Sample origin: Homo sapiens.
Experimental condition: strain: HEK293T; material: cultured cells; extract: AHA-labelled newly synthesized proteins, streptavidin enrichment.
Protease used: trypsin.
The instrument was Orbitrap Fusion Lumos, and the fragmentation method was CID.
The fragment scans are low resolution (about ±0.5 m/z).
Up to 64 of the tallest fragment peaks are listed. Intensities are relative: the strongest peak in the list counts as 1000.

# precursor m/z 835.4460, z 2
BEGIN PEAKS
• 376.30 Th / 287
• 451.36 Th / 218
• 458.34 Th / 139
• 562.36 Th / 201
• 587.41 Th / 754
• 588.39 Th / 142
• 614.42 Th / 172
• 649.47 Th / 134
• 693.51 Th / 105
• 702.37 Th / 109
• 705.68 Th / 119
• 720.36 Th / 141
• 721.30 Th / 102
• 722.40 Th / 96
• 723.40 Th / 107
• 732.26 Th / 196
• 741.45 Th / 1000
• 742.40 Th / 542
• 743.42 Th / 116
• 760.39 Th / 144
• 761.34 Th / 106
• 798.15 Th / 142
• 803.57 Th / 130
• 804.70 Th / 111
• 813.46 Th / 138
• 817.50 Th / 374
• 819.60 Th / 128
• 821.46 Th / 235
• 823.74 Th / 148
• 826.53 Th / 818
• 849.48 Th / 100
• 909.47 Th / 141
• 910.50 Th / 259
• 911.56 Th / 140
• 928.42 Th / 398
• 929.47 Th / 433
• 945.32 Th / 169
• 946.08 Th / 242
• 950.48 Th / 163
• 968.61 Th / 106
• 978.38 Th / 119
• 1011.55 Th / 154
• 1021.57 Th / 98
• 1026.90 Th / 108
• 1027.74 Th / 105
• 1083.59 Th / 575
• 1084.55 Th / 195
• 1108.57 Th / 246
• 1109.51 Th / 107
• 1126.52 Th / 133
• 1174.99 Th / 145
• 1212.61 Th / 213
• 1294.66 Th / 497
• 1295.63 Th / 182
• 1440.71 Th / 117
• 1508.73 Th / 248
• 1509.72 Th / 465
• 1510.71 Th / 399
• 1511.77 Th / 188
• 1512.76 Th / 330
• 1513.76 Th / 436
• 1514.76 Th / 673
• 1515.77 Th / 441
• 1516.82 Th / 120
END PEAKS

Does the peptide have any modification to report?
Yes; a TMTpro tag on the N-terminus.

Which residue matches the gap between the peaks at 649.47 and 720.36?
Subtraction gives 70.89, which matches the residue mass of alanine (A) (71.04).

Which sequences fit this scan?
[TMTpro]-AWSATFDELIGR
Probability correct: 0.99
Not ruled out: none

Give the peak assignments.
458.34 [y4]; 587.41 [y5]; 849.48 [y7]; 950.48 [y8]; 1021.57 [y9]; 1108.57 [y10]; 1294.66 [y11]; 376.30 [b1]; 562.36 [b2]; 649.47 [b3]; 720.36 [b4]; 821.46 [b5]; 968.61 [b6]; 1083.59 [b7]; 1212.61 [b8]; 702.37 [y6 or b4-H2O]; 826.53 [p-H2O(2+)]; 588.39 [y5+i]; 1084.55 [b7+i]; 1109.51 [y10+i]; 1295.63 [y11+i]

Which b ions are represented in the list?
b1, b2, b3, b4, b5, b6, b7 and b8.

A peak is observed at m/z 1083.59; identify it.
You are looking at b7 at m/z 1083.59, which corresponds to the first 7 residues (AWSATFD), charge 1+.